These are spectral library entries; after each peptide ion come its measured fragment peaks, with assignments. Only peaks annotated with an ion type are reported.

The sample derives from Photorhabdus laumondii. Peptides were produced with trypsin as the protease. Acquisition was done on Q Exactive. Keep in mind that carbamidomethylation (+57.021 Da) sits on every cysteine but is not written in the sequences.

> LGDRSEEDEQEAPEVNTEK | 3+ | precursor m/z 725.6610
171.113 2 b2
199.108 2 PE-CO internal
217.082 3 SE internal
227.103 6 PE internal
240.098 6 EQ-H2O internal
245.077 5 ED internal
258.109 10 EQ internal
326.172 3 PEV internal
329.147 3 QEA internal
373.137 2 DEQ internal
377.202 4 y3
408.709 36 y7²⁺
440.217 3 PEVN internal
442.243 2 b4
444.228 5 y8²⁺
451.696 9 b8²⁺
491.247 10 y4
502.230 3 RSEE internal
507.214 4 b9-H2O²⁺
516.219 14 b9²⁺
563.775 3 y10-H2O²⁺
571.241 5 b10-H2O²⁺
580.247 17 b10²⁺
590.315 11 y5
635.763 4 b11-H2O²⁺
636.261 5 b11-NH3²⁺
644.769 14 b11²⁺
658.317 7 b6
670.303 4 PEVNTE internal
680.285 2 b12²⁺
719.356 8 y6
787.359 12 b7
798.399 4 y7-H2O
816.410 100 y7
884.375 3 b8-H2O
887.448 25 y8
902.386 26 b8
998.480 3 y9-H2O
1003.427 4 a9
1013.419 3 b9-H2O
1016.491 14 y9
1031.428 29 b9
1127.524 4 y10-NH3
1159.486 12 b10
1288.535 9 b11
1331.580 3 a12
1359.569 10 b12
Match confidence: 99%

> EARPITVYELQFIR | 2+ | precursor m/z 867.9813
120.081 29 imm. F
136.076 27 imm. Y
175.119 42 y1
183.149 15 PI-CO internal
201.124 8 TV internal
211.144 9 PI internal
329.191 7 a3
357.189 53 b3
418.247 7 y3-NH3
651.348 8 b6-NH3
676.416 19 y5
759.435 10 y12-NH3²⁺
803.461 100 y13²⁺
858.978 75 precursor-H2O²⁺
859.479 86 precursor-H2O²⁺ iso1
859.970 13 precursor-H2O²⁺ iso2
968.522 13 y7
1059.546 24 b9
1067.595 7 y8
1168.642 14 y9
1172.625 9 b10
1300.699 8 b11
1378.774 60 y11
1560.846 9 b13
Match confidence: 99%

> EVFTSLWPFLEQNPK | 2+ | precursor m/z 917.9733
147.113 3 y1
159.092 5 imm. W
201.124 15 a2
211.108 4 b2-H2O
221.129 3 FT-CO internal
229.119 18 b2
231.115 3 FT-H2O internal
244.166 6 y2
249.124 7 FT internal
358.175 4 b3-H2O
358.211 7 y3
376.187 7 b3
459.224 8 b4-H2O
469.243 3 y4-NH3
477.235 4 b4
486.269 8 y4
487.262 5 PFLE internal
546.257 10 b5-H2O
597.303 3 y5-H2O
615.313 13 y5
659.343 10 b6-H2O
677.353 4 b6
728.397 6 y6
729.360 10 PFLEQN internal
845.422 4 b7-H2O
863.427 5 b7
875.465 5 y7
955.492 5 y8-NH3
972.517 100 y8
1141.576 3 y9-NH3
1158.598 42 y9
1271.683 9 y10
1358.716 10 y11
1459.761 6 y12
Match confidence: 99%

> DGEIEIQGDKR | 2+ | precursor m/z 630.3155
101.072 9 imm. Q
102.056 20 imm. E
155.045 10 b2-H2O
173.056 22 b2
175.119 18 y1
187.072 6 GE internal
215.139 9 EI-CO internal
243.136 11 EI internal
274.104 10 a3
284.088 9 b3-H2O
302.099 100 b3
303.214 63 y2
415.183 17 b4
423.228 8 y7²⁺
475.264 25 y4
479.770 27 y8²⁺
544.221 20 b5
572.801 12 y10²⁺
573.313 6 y10²⁺ iso1
603.322 45 y5
621.313 8 precursor-H2O²⁺
621.816 11 precursor-H2O²⁺ iso1
716.406 48 y6
827.438 8 y7-H2O
845.448 74 y7
958.532 25 y8
Match confidence: 99%

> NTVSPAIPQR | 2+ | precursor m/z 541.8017
86.097 55 imm. L/I
87.056 15 a1
157.134 7 AI-CO internal
169.097 7 PA internal
175.119 14 y1
185.129 11 AI internal
187.108 9 VS internal
188.103 38 a2
198.088 32 b2-H2O
216.098 67 b2
226.118 5 PQ internal
256.129 5 SPA internal
287.172 5 a3
297.156 34 b3-H2O
298.140 7 b3-NH3
315.167 22 b3
341.206 24 y6²⁺
384.190 10 b4-H2O
400.230 47 y3
402.198 8 b4
513.311 10 y4
584.353 7 y5
681.405 81 y6
768.437 100 y7
867.505 37 y8
Match confidence: 99%